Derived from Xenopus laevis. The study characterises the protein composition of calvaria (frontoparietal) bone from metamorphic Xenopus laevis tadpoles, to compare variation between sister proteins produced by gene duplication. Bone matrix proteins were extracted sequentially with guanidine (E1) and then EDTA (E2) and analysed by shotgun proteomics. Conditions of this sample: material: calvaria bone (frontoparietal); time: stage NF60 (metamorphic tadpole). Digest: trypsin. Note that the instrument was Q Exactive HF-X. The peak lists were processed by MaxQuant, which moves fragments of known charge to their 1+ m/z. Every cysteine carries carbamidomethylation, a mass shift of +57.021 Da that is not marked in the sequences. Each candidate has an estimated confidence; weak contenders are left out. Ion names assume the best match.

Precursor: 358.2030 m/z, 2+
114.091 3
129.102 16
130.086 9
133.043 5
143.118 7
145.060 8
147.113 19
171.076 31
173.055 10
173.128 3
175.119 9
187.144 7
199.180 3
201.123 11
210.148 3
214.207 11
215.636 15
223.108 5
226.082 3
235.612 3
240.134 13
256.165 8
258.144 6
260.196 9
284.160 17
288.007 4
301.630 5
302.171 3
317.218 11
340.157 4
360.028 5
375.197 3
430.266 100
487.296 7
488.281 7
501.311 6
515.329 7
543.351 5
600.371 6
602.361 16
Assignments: 129.10 = y(1)-H2O | 130.09 = y(1)-NH3 | 145.06 = a(2) | 147.11 = y(1) | 171.08 = int. P(ox)G | 173.06 = b(2) | 215.64 = y(4)^2 | 258.14 = a(3) | 260.20 = y(2) | 284.16 = int. GLP(ox) | 317.22 = y(3) | 430.27 = y(4) | 543.35 = y(5) | 600.37 = y(6)
Best hit: DGLP(ox)GIK
Reliability: 0.90
Modified residues: oxidation on P4 | Calculated monoisotopic mass: 714.3912 Da | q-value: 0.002 | Neutral mass: 714.391 Da